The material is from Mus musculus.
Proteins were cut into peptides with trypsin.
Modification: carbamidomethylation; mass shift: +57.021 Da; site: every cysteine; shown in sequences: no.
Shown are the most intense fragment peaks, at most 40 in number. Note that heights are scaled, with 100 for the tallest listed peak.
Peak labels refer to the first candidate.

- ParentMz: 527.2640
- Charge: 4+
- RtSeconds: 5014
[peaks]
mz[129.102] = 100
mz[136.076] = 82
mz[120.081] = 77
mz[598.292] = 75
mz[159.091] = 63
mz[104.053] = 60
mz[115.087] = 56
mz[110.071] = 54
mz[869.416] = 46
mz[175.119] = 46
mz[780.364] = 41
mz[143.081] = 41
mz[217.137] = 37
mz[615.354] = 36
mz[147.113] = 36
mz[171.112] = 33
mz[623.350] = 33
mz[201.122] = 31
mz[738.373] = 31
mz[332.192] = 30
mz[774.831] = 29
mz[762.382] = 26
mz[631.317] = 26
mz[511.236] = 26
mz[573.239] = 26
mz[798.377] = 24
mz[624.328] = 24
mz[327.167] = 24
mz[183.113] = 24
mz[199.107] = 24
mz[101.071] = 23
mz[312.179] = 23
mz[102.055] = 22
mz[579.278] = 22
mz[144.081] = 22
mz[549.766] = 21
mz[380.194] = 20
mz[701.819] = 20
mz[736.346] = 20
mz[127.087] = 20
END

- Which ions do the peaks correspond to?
  101.071	immonium Q
102.055	immonium E
104.053	immonium M
110.071	immonium H
129.102	y1-H2O+
136.076	immonium Y
147.113	y1+
171.112	internal PT-CO
183.113	internal LS-H2O
199.107	internal PT
201.122	internal LS
217.137	a2+
312.179	y5++
327.167	internal PTQ
332.192	y3+
380.194	internal LEH
511.236	b4+
549.766	y9++
598.292	y10++
623.350	y5+
738.373	y6+
780.364	b7-H2O+
798.377	b7+
869.416	y7+

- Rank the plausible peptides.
  MLEHLSSLPTQMDYKGQK
Estimated confidence: 0.99

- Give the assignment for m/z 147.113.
  The identity of the m/z 147.113 peak is y1+: the last residue (K), charge 1+.